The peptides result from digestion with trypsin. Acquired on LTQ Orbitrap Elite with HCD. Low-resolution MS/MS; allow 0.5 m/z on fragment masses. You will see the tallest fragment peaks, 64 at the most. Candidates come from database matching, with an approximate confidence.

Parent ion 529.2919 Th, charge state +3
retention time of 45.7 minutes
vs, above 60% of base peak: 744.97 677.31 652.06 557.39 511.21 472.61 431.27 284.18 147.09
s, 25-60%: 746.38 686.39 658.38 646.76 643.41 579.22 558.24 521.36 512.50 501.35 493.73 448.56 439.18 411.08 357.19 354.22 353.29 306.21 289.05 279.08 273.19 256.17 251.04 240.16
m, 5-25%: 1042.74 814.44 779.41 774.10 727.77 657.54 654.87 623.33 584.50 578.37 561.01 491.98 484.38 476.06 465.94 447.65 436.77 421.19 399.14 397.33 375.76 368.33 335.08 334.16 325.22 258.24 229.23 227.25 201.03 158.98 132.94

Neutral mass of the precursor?
The value is 1584.854 Da, the product of (m/z − 1.00728) and 3.

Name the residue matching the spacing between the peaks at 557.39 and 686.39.
The step is 129.00; glutamate (E) has residue mass 129.04 and matches it.

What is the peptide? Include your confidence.
* PWFIVEKEPELAK, very strong

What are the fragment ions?
147.09 = y_1, 158.98 = imm W, 256.17 = a_2, 284.18 = b_2, 431.27 = b_3, 472.61 = y_8++, 557.39 = y_5, 578.37 = y_10++, 643.41 = b_5, 652.06 = y_11++, 686.39 = y_6, 744.97 = y_12++, 814.44 = y_7, 1042.74 = y_9

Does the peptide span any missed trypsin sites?
1 altogether: after K7.

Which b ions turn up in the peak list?
b2, b3 and b5.